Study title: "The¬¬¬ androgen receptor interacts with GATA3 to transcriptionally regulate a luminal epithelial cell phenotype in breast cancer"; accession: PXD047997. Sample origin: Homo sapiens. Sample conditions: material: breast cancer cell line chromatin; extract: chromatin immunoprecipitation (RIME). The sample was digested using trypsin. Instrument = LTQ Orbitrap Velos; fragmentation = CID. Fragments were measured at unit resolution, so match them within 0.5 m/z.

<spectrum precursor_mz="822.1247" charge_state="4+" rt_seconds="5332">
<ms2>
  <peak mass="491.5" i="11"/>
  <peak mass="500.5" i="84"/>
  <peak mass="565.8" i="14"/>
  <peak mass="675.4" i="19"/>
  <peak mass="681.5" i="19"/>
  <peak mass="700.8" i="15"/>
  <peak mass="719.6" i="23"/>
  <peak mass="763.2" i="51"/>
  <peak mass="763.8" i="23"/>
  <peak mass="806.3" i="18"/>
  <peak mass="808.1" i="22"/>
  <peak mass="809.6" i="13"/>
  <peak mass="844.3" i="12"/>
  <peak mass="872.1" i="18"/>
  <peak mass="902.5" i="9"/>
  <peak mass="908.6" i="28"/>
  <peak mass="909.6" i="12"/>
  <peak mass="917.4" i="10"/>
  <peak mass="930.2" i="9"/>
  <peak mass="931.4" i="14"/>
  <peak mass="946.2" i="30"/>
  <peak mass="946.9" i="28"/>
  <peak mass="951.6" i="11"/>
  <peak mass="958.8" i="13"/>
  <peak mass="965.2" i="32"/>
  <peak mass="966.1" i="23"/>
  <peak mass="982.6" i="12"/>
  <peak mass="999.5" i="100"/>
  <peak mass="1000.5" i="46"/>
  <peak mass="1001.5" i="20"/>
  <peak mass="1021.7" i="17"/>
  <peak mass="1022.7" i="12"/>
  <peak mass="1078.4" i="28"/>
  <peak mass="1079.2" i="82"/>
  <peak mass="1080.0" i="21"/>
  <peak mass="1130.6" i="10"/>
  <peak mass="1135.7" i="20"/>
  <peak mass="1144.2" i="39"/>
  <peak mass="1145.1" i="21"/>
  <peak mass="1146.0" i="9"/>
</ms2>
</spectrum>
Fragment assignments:
999.5,y8
500.5,y8^2
1000.5,y8 M+1
1144.2,b19^2
965.2,b16^2
1078.4,b18^2
908.6,b15^2 or y22^3
675.4,y5
806.3,b7
1021.7,b17^2
565.8,y9^2
844.3,b14^2
1130.6,y9
917.4,b8-H2O
902.5,y7
Call: ADN[Deamidated]NFN[Deamidated]KEQQNAFYEILNMPNLNEEQR (0.15); ADN[Deamidated]N[Deamidated]FNKEQQNAFYEILNMPNLNEEQR (0.15); ADNN[Deamidated]FN[Deamidated]KEQQNAFYEILNMPNLNEEQR (0.15); ADN[Deamidated]NFNKEQQN[Deamidated]AFYEILNMPNLNEEQR (0.05); something else (0.50)
The site of the modification is ambiguous.
Neutral mass: 3284.470 Da